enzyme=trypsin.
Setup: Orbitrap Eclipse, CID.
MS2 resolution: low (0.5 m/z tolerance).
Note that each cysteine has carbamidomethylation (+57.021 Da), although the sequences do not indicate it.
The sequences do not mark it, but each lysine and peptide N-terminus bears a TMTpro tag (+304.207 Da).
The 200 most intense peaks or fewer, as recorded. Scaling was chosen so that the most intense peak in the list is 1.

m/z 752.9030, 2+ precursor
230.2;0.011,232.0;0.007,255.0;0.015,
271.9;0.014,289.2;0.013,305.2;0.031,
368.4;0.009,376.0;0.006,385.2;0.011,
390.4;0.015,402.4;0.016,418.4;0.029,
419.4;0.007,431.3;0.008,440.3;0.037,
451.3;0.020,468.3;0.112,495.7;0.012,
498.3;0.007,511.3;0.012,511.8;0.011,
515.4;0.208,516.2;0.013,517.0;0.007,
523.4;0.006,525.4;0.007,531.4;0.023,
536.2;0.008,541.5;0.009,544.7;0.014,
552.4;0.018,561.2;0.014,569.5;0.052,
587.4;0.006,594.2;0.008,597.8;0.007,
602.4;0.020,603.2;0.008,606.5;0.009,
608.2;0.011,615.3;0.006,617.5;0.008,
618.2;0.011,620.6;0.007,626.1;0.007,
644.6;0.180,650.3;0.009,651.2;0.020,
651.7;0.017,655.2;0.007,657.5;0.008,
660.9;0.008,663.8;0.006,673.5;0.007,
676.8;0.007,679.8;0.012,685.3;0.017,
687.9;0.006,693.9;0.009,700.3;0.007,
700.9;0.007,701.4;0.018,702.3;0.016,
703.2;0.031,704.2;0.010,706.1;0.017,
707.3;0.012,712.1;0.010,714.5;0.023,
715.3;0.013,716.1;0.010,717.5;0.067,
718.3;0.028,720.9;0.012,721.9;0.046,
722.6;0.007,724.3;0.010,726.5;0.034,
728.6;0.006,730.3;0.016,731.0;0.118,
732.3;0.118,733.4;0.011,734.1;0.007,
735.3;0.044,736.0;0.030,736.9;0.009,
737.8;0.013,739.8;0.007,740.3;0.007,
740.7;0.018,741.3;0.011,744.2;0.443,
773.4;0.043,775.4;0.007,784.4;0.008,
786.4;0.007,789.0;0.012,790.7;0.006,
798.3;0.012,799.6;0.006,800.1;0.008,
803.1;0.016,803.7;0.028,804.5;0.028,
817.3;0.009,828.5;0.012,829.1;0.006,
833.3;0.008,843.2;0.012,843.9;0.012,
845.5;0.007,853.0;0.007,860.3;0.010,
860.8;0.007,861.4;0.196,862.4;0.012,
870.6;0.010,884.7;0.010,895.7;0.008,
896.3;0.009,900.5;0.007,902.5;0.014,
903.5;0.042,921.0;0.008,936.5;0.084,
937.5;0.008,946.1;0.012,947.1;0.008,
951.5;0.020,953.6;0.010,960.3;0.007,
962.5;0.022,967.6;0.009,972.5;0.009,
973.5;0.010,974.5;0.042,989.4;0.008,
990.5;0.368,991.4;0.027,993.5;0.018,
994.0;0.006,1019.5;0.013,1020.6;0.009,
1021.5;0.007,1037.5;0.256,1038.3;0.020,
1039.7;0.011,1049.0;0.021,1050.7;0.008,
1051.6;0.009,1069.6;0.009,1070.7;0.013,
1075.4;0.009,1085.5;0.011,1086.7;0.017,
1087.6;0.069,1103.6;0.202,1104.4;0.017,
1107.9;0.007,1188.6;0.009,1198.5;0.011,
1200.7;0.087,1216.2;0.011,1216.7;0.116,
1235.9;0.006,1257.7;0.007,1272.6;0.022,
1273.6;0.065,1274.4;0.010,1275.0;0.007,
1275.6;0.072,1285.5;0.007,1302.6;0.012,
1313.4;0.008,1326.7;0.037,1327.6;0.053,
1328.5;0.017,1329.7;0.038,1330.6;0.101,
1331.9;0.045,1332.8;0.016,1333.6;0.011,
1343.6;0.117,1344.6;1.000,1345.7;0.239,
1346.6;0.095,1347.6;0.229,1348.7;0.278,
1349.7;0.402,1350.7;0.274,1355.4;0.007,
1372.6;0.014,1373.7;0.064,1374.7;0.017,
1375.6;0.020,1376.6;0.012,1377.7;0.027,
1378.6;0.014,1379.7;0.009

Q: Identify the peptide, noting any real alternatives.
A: YTYEELLNR
Assignment confidence: 99%

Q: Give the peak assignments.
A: 440.3 -> a1, 468.3 -> b1, 515.4 -> y4, 569.5 -> b2, 644.6 -> y5, 714.5 -> b3-18, 732.3 -> b3, 733.4 -> b3 13C, 744.2 -> precursor-18^2, 773.4 -> y6, 861.4 -> b4, 862.4 -> b4 13C, 936.5 -> y7, 937.5 -> y7 13C, 962.5 -> a5, 990.5 -> b5, 991.4 -> b5 13C, 1037.5 -> y8, 1038.3 -> y8 13C, 1103.6 -> b6, 1104.4 -> b6 13C, 1216.7 -> b7, 1330.6 -> b8

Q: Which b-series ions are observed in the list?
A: b1, b2, b3, b4, b5, b6, b7 and b8.

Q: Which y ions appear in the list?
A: y4, y5, y6, y7 and y8.

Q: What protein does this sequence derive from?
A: Eukaryotic translation initiation factor 2 subunit 2 (Eif2s2, Q99L45), residues 172 to 180.

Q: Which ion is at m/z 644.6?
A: At m/z 644.6 the ion is y5, which denotes the last 5 residues (ELLNR), charge 1+.